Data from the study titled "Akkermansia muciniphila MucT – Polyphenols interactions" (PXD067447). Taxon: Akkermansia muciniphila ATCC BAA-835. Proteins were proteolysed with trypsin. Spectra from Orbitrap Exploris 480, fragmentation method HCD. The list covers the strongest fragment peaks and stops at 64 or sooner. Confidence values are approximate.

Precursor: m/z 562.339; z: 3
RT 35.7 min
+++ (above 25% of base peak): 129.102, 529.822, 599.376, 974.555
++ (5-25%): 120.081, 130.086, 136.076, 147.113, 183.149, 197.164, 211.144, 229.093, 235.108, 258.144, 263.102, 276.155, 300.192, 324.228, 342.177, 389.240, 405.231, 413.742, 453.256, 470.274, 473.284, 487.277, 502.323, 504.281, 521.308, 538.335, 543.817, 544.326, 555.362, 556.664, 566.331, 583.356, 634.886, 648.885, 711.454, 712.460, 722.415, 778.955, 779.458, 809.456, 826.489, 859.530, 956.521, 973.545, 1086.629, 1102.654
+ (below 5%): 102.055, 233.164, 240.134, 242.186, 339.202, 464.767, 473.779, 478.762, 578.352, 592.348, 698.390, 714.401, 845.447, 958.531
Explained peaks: y(1) 147.11; y(2) 276.16; y(3) 389.24; y(4) 502.32; y(5) 599.38; y(5) 2+ 300.19; y(6) 712.46; y(7) 859.53; y(8) 974.56; y(9) 1102.65; y(12) 2+ 722.42; y(13) 2+ 778.96; b(2) 242.19; b(4) 470.27; b(5) 583.36; b(6) 711.45; b(7) 2+ 413.74; b(8) 973.55; b(8) 2+ 487.28; b(9) 1086.63; b(9) 2+ 543.82; b(10) 2+ 592.35; b(11) 2+ 648.89; y(1)-H2O 129.10; y(1)-NH3 130.09; y(2)-H2O 258.14; b(3)-NH3 339.20; b(5)-NH3 566.33; b(7)-NH3 809.46; b(7)-NH3 2+ 405.23; b(8)-NH3 956.52; b(8)-NH3 2+ 478.76; a(5) 555.36; precursor-NH3 3+ 556.66; int. LP-CO 183.15; int. LP 211.14; int. NN 229.09; int. DF-CO 235.11; int. DF 263.10; int. LPL 324.23; int. INN 342.18; int. LKDF 504.28; immonium E 102.06; immonium F 120.08; y(13) 2+ M+1 779.46
First choice: KINNLKDFLPLLEK - 99%
Share of listed intensity explained: 82%; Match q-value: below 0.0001; Taxon: Akkermansia muciniphila; Neutral mass: 1683.995 Da